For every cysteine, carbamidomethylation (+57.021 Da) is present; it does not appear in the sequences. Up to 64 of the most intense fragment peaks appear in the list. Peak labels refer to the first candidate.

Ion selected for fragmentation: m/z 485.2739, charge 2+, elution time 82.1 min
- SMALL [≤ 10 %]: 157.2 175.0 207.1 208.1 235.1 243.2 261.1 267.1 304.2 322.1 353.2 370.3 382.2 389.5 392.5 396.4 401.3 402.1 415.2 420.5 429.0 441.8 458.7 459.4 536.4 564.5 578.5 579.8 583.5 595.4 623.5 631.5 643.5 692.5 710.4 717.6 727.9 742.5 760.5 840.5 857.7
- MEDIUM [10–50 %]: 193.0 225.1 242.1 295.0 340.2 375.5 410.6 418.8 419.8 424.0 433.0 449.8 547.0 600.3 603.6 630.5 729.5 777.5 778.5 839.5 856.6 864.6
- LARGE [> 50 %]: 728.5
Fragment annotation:
- y6, 728.5
- y6 M+1, 729.5
- b2, 242.1
- b6, 777.5
- b5, 630.5
- y7, 856.6
- b7^2+, 433.0
- b6 M+1, 778.5
- b2-NH3, 225.1
- y2, 193.0
- y5, 600.3
- b7, 864.6
- y7-NH3, 839.5
- y3, 340.2
- y2-H2O, 175.0
- y6-H2O, 710.4
- b5 M+1, 631.5
- y3-H2O, 322.1
- b3, 370.3
- y7 M+1, 857.7
- y7-NH3 M+1, 840.5
- b6-NH3, 760.5
- b3-NH3, 353.2
Candidate peptides:
#1 LQKLFFSS (0.99)
PTMs: none | Molecular formula: C47H72N10O12 | Intensity explained: 55% | Protein's organism: Schizosaccharomyces pombe | Measured neutral mass: 968.533 Da | Cleavage: one end was not made by the enzyme | Order not fixed by the main ion series: L4-F5

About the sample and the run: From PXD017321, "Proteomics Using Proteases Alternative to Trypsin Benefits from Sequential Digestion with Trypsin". Sample from Schizosaccharomyces pombe OY26. The sample: strain: oy26; material: whole cell lysate; extract: in-gel digest with GluC. The peptides come from proteins digested with Glu-C. Mass spectrometer LTQ Orbitrap Elite, fragmentation CID. Fragments were measured at unit resolution, so match them within 0.5 m/z.